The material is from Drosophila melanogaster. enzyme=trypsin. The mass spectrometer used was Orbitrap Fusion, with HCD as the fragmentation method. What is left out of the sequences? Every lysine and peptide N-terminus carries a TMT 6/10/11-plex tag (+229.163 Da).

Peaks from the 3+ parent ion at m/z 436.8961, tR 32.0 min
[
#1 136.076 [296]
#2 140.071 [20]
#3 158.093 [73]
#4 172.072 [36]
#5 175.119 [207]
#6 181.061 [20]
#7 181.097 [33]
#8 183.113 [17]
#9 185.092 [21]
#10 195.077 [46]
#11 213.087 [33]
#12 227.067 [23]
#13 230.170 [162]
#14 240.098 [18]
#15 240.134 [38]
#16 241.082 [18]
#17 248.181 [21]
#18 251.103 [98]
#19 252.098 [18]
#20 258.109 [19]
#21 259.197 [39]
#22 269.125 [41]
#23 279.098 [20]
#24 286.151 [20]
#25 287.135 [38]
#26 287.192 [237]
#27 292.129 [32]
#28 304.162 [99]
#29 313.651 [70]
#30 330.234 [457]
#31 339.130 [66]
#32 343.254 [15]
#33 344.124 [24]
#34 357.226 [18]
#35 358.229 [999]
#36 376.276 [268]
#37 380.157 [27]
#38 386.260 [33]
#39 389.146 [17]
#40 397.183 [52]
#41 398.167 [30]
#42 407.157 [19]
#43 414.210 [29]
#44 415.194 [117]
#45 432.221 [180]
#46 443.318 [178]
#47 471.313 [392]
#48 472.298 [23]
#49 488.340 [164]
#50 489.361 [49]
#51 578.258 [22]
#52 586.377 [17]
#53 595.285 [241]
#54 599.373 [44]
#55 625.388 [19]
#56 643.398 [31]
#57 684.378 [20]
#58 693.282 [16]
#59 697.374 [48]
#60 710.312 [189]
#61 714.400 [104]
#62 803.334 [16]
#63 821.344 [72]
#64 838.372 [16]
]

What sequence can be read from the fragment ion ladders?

Taking the precursor at m/z 436.8961 with its charge of 3+, we get a neutral mass of 1307.666 Da.

y series, reading in from the C-terminus, initial value water plus a proton (19.018):
y1 175.119: +156.101 = R
y2 304.162: +129.043 = E
y3 432.221: +128.059 = Q
y4 595.285: +163.064 = Y
y5 710.312: +115.027 = D
y6 838.372: +128.060 = Q
Difference between MH+ and the last y ion: 470.30 = a gap that could be L/I + Q, after taking off the terminal +229.16

From the N-terminus, the b series, with one proton (1.007) as its origin:
b1 287.192: +286.185 = G with the terminal +229.16
b2 358.229: +71.037 = A
b3 471.313: +113.084 = L/I
b4 599.373: +128.060 = Q
b5 714.400: +115.027 = D

Sequence matched: GALQDYQER (theoretical mass 1307.667 Da). The masses do not tell L from I, so that choice is not read from the ladders.

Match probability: 99%
Explained peaks: {"136.076": "imm Y", "158.093": "y1-NH3", "175.119": "y1", "230.170": "tag ion", "240.098": "internal-QE-H2O", "251.103": "internal-DY-CO", "258.109": "internal-QE", "259.197": "a1", "279.098": "internal-DY", "286.151": "y2-H2O", "287.135": "y2-NH3", "287.192": "b1", "292.129": "internal-YQ", "304.162": "y2", "330.234": "a2", "358.229": "b2", "407.157": "internal-QDY", "414.210": "y3-H2O", "415.194": "y3-NH3", "432.221": "y3", "443.318": "a3", "471.313": "b3", "578.258": "y4-NH3", "595.285": "y4", "599.373": "b4", "693.282": "y5-NH3", "697.374": "b5-NH3", "710.312": "y5", "714.400": "b5", "821.344": "y6-NH3", "838.372": "y6"}